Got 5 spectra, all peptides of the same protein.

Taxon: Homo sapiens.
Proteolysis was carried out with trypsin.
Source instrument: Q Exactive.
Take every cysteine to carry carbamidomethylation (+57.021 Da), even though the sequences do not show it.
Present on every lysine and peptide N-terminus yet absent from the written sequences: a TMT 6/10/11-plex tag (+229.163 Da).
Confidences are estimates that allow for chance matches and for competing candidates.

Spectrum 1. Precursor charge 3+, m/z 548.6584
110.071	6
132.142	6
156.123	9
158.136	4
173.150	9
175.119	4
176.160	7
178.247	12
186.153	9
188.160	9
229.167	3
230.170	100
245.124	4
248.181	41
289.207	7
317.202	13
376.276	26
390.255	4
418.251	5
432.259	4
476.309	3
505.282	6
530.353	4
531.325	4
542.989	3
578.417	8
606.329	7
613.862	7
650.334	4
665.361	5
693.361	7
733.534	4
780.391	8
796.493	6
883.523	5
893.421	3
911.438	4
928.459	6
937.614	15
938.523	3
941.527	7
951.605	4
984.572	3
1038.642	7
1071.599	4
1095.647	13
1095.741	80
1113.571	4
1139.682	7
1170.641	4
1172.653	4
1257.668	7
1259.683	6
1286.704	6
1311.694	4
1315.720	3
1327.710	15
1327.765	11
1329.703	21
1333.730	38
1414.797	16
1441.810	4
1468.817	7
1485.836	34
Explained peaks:
- intact tag, 230.170
- a1, 289.207
- b1, 317.202
- y1, 376.276
- a2, 390.255
- b2, 418.251
- y4(2+), 476.309
- b3, 505.282
- b4, 606.329
- y7(2+), 613.862
- b5, 693.361
- y2, 733.534
- b6, 780.391
- b7-H2O, 893.421
- b7, 911.438
- y4, 951.605
- y5, 1038.642
- y6, 1139.682
- y8, 1327.765
Sequence: STSTSSMKK
Match probability: 0.99

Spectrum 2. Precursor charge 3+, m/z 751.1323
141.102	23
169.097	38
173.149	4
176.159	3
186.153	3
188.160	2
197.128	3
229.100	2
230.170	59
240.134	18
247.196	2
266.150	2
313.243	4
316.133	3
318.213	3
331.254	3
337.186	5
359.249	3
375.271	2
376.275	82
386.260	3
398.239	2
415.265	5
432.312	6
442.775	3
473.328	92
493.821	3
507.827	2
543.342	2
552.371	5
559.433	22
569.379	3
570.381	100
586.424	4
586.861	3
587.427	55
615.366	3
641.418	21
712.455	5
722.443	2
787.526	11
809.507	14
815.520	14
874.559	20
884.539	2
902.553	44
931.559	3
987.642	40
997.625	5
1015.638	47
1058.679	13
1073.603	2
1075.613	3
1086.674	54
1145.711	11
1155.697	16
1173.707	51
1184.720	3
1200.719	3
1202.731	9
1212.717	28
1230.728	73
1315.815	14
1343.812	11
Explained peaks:
- int PA-CO, 141.102
- int PA, 169.097
- int VP, 197.128
- int PM, 229.100
- intact tag, 230.170
- int PAA, 240.134
- int APP, 266.150
- int PMS, 316.133
- int PAAP, 337.186
- y1-NH3, 359.249
- y1, 376.275
- b4-H2O(2+), 442.775
- y2, 473.328
- y3-H2O, 552.371
- a1, 559.433
- y3, 570.381
- b1, 587.427
- y4, 641.418
- y5, 712.455
- a3, 787.526
- y6, 809.507
- b3, 815.520
- a4, 874.559
- b4-H2O, 884.539
- b4, 902.553
- a5, 987.642
- b5-H2O, 997.625
- b5, 1015.638
- a6, 1058.679
- b6, 1086.674
- a7, 1145.711
- b7-H2O, 1155.697
- b7, 1173.707
- a8, 1202.731
- b8-H2O, 1212.717
- b8, 1230.728
- a9, 1315.815
- b9, 1343.812
Sequence: KPMSLASGLVPAAPPK
Match probability: 0.99

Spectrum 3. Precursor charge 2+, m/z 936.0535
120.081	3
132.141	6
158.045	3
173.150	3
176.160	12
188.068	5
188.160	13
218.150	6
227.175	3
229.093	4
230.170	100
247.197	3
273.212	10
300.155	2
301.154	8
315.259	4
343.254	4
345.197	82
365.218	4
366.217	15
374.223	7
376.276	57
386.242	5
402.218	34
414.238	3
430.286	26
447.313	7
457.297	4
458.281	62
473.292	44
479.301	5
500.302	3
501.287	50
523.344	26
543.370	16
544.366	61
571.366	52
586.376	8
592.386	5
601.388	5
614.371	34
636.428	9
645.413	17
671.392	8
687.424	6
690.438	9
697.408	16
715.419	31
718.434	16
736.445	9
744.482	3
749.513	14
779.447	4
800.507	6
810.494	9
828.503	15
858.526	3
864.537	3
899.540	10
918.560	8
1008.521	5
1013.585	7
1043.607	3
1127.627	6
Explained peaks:
- int NN, 229.093
- intact tag, 230.170
- b1, 345.197
- a2, 374.223
- y1, 376.276
- b2, 402.218
- y2-NH3, 430.286
- y2, 447.313
- a3, 473.292
- b3, 501.287
- y3, 544.366
- a4, 586.376
- b4, 614.371
- y4, 645.413
- a5, 687.424
- b5-H2O, 697.408
- b5, 715.419
- y5, 744.482
- a6, 800.507
- b6-H2O, 810.494
- b6, 828.503
- y6, 858.526
- b7, 899.540
- b8, 1013.585
- y8, 1043.607
- b9, 1127.627
Sequence: DGVLTLANNVTPAK
Match probability: 0.99

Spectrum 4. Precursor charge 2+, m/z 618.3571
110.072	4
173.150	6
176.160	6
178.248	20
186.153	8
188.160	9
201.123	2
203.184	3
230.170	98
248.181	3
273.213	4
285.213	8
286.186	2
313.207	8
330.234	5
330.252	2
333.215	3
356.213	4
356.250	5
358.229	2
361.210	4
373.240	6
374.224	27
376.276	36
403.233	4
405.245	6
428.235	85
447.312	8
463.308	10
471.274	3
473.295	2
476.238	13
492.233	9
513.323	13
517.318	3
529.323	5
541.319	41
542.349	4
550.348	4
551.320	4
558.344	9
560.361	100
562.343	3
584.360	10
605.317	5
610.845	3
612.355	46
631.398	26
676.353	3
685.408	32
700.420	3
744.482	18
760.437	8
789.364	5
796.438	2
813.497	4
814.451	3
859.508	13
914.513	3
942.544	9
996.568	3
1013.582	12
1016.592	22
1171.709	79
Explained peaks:
- intact tag, 230.170
- y1, 376.276
- b2-CH4SO, 428.235
- y2, 463.308
- b2, 492.233
- b3-CH4SO, 541.319
- y3-H2O, 542.349
- y3, 560.361
- b3, 605.317
- b4-CH4SO, 612.355
- y4, 631.398
- b4, 676.353
- y5, 744.482
- b6-CH4SO, 796.438
- y6, 859.508
Sequence: M(+15.99)DLAPSK
Match probability: 0.99

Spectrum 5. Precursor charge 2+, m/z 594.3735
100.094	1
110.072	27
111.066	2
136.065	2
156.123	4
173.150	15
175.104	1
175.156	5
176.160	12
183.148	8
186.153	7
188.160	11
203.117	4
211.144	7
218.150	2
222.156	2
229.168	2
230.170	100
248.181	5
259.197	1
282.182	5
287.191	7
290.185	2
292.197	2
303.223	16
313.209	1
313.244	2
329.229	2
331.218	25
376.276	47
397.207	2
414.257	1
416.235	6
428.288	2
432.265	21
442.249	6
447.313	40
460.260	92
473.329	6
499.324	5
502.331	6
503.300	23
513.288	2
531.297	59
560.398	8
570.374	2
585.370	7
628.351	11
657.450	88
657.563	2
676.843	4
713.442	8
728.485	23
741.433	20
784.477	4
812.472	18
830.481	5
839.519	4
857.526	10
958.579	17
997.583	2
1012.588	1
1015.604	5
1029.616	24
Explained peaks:
- int PL-CO, 183.148
- int PL, 211.144
- intact tag, 230.170
- int APL, 282.182
- a1, 303.223
- y4(2+), 329.229
- b1, 331.218
- y1, 376.276
- a2, 432.265
- b2-H2O, 442.249
- y2, 447.313
- b2, 460.260
- a3, 503.300
- b3-H2O, 513.288
- b3, 531.297
- y3, 560.398
- p-H2O(2+), 585.370
- b4, 628.351
- y4, 657.450
- a5, 713.442
- y5, 728.485
- b5, 741.433
- a6, 784.477
- b6, 812.472
- y6-H2O, 839.519
- y6, 857.526
Sequence: TEAPLAK
Match probability: 0.99

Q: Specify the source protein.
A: Microtubule-associated protein 4 (MAP4, P27816).

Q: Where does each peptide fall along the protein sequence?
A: MDLAPSK (362-368), TEAPLAK (554-560), DGVLTLANNVTPAK (561-574), KPMSLASGLVPAAPPK (739-754), STSTSSMKK (863-871).

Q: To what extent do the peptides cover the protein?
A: Of the 1152 residues in the protein, the peptides cover 53, or 5%.